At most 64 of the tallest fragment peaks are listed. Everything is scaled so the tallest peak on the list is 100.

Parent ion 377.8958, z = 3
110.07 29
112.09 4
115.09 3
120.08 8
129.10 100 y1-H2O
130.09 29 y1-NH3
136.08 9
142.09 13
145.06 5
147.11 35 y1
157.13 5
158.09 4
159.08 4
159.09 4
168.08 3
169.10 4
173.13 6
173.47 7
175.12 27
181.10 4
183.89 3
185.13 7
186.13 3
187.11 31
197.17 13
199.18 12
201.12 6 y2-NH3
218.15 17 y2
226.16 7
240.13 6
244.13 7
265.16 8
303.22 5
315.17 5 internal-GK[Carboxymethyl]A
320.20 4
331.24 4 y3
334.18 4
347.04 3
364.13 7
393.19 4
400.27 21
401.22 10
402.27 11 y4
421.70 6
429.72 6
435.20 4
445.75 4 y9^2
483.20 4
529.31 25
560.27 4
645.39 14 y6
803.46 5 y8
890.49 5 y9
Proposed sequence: KISGTGK[Carboxymethyl]ALAK
Confidence: more likely than not
Precursor neutral mass: 1130.666 Da

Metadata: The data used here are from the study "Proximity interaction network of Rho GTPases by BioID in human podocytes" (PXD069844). The sample analysed here came from Homo sapiens. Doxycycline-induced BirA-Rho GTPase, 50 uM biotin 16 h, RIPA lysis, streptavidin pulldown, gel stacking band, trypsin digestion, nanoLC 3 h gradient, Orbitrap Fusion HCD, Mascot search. Experimental condition: material: immortalized podocytes, streptavidin pulldown; treatment: BioID bait Cdc42; genotype: wild type. The proteins had been digested by trypsin. Measurements were performed with Orbitrap Fusion as the instrument.